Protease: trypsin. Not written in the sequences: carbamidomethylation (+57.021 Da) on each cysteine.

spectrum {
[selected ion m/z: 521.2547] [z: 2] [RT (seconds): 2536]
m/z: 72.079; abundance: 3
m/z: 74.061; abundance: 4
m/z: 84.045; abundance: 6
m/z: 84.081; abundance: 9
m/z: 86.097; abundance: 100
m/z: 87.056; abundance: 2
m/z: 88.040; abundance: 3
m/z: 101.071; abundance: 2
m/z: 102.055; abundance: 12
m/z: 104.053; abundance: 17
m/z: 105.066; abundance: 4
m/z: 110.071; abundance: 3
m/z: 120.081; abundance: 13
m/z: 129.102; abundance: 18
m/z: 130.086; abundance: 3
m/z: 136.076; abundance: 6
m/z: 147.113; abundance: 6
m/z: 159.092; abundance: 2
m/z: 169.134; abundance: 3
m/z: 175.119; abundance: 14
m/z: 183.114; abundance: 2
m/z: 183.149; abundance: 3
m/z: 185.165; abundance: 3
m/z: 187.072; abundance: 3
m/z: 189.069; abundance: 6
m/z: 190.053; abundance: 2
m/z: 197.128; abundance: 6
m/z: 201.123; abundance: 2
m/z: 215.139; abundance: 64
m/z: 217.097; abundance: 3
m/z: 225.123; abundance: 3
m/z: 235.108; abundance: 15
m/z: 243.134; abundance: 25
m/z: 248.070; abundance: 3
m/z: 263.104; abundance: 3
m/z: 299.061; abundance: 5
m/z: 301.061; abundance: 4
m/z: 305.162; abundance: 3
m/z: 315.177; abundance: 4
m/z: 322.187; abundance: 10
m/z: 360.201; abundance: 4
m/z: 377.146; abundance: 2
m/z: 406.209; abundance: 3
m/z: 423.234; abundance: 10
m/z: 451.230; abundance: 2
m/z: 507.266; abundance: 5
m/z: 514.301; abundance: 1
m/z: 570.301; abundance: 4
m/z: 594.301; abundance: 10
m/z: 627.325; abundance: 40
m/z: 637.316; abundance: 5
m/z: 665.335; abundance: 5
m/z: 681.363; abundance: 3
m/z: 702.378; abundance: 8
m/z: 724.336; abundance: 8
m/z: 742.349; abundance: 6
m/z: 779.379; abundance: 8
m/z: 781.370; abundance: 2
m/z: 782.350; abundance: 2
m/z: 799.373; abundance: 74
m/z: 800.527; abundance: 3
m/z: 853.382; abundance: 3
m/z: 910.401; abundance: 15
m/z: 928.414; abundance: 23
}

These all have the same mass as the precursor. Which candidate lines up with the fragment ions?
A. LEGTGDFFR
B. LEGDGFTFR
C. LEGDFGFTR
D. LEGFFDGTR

Option B.

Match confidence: firm
Matched peaks: 86.10 [imm(L/I)], 799.37 [y7], 215.14 [a2], 627.33 [y5], 243.13 [b2], 928.41 [y8], 910.40 [y8-H2O], 175.12 [y1], 120.08 [imm(F)], 102.06 [imm(E)], 423.23 [y3], 322.19 [y2], 724.34 [y6-H2O], 742.35 [y6], 84.05 [imm(E-H2O)], 570.30 [y4], 74.06 [imm(T)], 305.16 [y2-NH3], 88.04 [imm(D)], 187.07 [int. EG], 225.12 [b2-H2O], 406.21 [y3-NH3], 781.37 [y7-H2O], 782.35 [y7-NH3], 377.15 [int. GDGF]